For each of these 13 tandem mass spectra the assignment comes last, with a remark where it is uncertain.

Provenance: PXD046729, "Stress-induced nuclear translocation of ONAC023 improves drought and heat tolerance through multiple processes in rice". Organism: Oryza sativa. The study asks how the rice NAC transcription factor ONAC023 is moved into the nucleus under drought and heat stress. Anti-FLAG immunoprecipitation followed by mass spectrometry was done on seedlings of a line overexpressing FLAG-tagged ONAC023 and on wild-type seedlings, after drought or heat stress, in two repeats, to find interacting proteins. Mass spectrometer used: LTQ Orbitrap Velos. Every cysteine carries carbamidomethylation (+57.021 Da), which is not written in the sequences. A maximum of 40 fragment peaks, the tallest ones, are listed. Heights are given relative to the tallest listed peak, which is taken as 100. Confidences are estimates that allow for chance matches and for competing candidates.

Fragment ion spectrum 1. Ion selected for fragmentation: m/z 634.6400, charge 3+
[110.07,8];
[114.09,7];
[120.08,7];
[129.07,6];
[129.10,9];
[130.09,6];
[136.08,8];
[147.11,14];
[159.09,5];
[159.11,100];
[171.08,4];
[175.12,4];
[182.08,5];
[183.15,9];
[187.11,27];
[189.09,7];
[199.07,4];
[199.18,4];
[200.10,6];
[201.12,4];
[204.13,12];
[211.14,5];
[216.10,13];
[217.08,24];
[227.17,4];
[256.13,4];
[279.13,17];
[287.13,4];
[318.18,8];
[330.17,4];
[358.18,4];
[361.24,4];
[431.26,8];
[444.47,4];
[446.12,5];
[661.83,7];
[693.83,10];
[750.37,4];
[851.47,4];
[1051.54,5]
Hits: unidentified
Observed mass: 1900.898 Da

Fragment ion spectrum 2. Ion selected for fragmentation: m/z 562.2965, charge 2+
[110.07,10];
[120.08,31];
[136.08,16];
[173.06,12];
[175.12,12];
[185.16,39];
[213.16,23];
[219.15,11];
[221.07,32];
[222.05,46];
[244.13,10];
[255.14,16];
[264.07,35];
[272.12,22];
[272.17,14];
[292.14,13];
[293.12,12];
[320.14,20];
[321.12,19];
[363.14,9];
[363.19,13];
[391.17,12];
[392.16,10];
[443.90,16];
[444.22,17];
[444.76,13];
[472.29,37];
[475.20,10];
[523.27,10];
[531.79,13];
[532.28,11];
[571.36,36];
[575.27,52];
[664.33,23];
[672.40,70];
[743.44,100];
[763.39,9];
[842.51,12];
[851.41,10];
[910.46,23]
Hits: not identified
Observed mass: 1122.578 Da

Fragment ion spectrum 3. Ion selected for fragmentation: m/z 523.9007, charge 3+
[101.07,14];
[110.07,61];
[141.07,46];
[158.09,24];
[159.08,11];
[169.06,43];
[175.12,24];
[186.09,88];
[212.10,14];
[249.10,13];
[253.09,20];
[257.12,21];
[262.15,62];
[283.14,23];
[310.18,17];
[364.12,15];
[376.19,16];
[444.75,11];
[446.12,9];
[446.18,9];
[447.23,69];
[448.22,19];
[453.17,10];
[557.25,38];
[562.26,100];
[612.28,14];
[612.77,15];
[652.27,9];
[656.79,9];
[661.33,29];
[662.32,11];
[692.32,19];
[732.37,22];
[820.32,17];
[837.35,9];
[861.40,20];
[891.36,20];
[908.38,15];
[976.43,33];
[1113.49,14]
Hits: unidentified
Observed mass: 1568.680 Da

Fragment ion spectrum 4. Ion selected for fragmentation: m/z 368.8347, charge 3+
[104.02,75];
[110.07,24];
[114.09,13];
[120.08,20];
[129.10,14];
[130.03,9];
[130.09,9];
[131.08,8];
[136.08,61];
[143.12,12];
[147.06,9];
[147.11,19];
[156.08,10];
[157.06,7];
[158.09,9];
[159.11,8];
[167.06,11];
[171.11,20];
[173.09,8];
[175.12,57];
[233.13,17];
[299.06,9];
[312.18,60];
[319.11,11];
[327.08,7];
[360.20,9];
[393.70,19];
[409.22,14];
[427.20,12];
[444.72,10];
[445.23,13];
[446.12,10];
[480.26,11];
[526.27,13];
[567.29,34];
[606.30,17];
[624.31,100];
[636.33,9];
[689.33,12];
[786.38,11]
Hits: {"MWPLS[+79.9663]PHR selected as M+1": 0.99}
Chemical formula: C47H71N14O13PS; Theoretical neutral mass: 1102.4783 Da; Observed mass: 1103.482 Da (M+1 peak)
Fragment matches: {"y(1)": 175.12, "y(2)": 312.18, "y(3)": 409.22, "y(5)": 689.33, "y(6)": 786.38, "y(6)(2+)": 393.70, "y(1)-NH3": 158.09, "imm H": 110.07}

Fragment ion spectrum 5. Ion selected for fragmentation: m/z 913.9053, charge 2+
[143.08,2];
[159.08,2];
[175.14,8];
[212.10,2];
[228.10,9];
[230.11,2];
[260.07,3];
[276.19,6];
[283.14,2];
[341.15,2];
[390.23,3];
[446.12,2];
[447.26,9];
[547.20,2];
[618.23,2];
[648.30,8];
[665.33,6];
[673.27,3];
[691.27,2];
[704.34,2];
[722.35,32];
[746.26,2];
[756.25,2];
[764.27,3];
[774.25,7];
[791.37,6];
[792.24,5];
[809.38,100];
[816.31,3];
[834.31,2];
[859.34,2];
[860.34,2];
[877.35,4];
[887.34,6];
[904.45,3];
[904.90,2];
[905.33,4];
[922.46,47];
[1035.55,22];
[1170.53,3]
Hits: no confident match
Observed mass: 1825.796 Da

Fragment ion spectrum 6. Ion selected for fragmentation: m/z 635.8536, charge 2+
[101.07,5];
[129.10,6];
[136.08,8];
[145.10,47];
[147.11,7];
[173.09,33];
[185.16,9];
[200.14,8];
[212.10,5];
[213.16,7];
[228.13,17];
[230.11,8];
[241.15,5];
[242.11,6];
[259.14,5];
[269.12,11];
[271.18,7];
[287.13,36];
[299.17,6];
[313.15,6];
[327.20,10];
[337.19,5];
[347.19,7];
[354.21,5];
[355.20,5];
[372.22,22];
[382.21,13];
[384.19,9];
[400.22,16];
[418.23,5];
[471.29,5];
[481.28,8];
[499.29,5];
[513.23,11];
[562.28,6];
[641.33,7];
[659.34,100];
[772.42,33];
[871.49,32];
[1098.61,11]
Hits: no peptide assigned
Observed mass: 1269.693 Da

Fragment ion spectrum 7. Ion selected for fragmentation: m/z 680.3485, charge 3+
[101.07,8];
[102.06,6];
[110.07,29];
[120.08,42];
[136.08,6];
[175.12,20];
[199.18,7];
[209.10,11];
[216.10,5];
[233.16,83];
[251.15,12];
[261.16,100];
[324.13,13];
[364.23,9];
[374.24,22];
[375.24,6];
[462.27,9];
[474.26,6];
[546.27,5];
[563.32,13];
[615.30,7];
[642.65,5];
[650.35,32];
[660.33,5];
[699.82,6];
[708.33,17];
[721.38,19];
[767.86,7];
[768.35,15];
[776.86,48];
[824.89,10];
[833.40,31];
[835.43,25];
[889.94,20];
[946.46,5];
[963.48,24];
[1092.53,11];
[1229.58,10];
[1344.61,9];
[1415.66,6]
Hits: unassigned
Observed mass: 2038.024 Da

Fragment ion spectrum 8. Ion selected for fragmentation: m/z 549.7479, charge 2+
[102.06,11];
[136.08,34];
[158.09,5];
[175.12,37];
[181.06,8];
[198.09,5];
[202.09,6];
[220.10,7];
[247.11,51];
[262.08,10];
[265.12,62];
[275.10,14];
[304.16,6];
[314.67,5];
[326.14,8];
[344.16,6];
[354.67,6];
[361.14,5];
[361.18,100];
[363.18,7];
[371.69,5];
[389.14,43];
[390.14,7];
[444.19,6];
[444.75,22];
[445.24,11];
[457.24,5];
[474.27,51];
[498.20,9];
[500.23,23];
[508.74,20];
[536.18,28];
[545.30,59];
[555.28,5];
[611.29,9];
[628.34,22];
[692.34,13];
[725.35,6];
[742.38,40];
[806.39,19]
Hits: {"IY[+79.9663]NGPIGER": 0.99}
Chemical formula: C45H72N13O17P; Theoretical neutral mass: 1097.4907 Da; Observed mass: 1097.481 Da
Fragment matches: {"y(1)": 175.12, "y(2)": 304.16, "y(3)": 361.18, "y(4)": 474.27, "y(6)": 628.34, "y(6)(2+)": 314.67, "y(7)": 742.38, "y(7)(2+)": 371.69, "y(1)-NH3": 158.09, "y(3)-NH3": 344.16, "y(4)-NH3": 457.24, "y(7)-NH3": 725.35, "y(7)-NH3(2+)": 363.18, "imm E": 102.06, "imm Y": 136.08}

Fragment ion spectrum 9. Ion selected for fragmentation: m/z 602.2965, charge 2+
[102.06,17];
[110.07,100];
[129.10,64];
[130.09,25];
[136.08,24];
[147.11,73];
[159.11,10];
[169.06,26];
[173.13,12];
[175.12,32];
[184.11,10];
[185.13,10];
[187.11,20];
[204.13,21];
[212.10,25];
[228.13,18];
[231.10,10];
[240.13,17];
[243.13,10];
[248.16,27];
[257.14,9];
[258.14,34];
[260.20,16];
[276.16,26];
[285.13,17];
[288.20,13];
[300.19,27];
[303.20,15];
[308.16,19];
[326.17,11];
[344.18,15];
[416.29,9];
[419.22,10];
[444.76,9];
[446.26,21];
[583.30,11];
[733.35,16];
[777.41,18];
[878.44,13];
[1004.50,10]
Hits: unknown
Observed mass: 1202.578 Da

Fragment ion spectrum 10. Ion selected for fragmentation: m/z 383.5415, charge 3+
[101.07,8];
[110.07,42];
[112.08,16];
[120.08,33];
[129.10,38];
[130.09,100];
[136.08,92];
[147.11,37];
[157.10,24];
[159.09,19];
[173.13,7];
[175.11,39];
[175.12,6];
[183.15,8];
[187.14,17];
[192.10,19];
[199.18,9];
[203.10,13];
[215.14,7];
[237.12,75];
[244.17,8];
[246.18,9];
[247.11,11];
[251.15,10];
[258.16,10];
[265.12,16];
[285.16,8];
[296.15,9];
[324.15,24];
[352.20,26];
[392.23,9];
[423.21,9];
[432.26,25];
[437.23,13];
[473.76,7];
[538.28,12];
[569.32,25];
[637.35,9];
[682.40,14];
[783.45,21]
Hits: unknown
Observed mass: 1147.603 Da

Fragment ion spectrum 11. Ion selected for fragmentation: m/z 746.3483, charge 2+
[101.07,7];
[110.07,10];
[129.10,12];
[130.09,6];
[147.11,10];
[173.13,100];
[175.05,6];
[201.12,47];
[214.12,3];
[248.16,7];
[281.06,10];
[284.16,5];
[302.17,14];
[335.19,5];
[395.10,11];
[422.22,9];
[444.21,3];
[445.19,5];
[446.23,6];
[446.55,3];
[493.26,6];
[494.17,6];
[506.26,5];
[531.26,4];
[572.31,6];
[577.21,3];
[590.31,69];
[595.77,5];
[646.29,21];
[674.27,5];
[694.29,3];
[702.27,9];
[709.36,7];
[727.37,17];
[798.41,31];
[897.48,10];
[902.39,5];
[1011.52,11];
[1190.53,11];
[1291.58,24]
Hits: unidentified
Observed mass: 1490.682 Da

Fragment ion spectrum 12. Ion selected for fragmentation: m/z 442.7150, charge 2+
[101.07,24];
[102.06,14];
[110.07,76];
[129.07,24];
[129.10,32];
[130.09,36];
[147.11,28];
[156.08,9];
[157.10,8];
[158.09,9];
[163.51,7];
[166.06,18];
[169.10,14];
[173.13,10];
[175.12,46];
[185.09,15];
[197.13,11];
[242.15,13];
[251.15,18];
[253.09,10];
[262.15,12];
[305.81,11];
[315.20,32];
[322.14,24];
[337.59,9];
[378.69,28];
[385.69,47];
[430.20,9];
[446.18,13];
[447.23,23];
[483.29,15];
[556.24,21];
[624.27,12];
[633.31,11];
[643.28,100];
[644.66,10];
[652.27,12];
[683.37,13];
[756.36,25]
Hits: {"GALSDHER": 0.70, "anything else": 0.30}
Observed mass: 883.415 Da
Fragment matches: {"y(1)": 175.12, "y(4)": 556.24, "y(5)": 643.28, "y(5)(2+)": 322.14, "y(6)": 756.36, "y(6)(2+)": 378.69, "b(2)": 129.07, "b(3)": 242.15, "y(1)-NH3": 158.09, "a(2)": 101.07, "int. DH": 253.09, "imm E": 102.06, "imm H": 110.07}

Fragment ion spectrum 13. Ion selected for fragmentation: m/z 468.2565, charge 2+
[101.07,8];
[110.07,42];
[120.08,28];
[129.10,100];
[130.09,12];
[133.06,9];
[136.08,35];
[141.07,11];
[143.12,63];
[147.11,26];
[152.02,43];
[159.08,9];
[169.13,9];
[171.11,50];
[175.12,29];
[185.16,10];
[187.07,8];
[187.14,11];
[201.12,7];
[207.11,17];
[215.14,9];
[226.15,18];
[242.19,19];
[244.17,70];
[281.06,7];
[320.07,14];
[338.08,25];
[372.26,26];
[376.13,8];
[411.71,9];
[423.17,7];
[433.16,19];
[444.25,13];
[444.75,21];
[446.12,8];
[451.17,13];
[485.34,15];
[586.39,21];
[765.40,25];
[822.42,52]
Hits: {"[+42.0106]-KS[+79.9663]LLQPK": 0.98}
Chemical formula: C39H71N10O14P; Theoretical neutral mass: 934.4889 Da; Observed mass: 934.498 Da
Fragment matches: {"y(1)": 147.11, "y(2)": 244.17, "y(6)": 765.40, "b(1)": 171.11, "y(1)-H2O": 129.10, "y(1)-NH3": 130.09, "y(2)-H2O": 226.15, "a(1)": 143.12, "imm Q": 101.07}